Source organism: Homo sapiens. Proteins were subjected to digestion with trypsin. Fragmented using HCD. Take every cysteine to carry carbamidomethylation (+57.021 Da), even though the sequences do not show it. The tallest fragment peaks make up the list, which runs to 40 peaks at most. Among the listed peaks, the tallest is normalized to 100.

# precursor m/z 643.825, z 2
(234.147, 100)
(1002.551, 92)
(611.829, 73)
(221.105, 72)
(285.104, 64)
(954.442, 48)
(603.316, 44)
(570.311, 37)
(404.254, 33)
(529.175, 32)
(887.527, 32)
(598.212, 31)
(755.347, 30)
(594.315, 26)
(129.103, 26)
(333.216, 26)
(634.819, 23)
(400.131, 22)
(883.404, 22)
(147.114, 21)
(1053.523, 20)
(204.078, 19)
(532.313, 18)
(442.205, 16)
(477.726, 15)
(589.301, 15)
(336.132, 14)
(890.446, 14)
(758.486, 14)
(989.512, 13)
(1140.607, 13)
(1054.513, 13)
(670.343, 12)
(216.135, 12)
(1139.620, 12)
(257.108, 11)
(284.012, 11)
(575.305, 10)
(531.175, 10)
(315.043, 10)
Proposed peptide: M[Oxidation]HDELLQAVSK
ID confidence: confident, 99%
Modified residues: oxidation on M1 | Molecular formula: C54H91N15O19S | Cleavages seen: 9 of 10 | Neutral mass: 1285.635 Da
Peak identities:
129.103: y1-H2O
147.114: y1
216.135: y2-H2O
221.105: b2-CH4SO
234.147: y2
257.108: a2
285.104: b2
333.216: y3
336.132: b3-CH4SO
400.131: b3
404.254: y4
442.205: b7^2
477.726: b8^2
529.175: b4
532.313: y5
570.311: y10^2
611.829: precursor-CH4SO^2
634.819: precursor-H2O^2
755.347: b6
758.486: y7
883.404: b7
887.527: y8
890.446: b8-CH4SO
954.442: b8
989.512: b9-CH4SO
1002.551: y9
1139.620: y10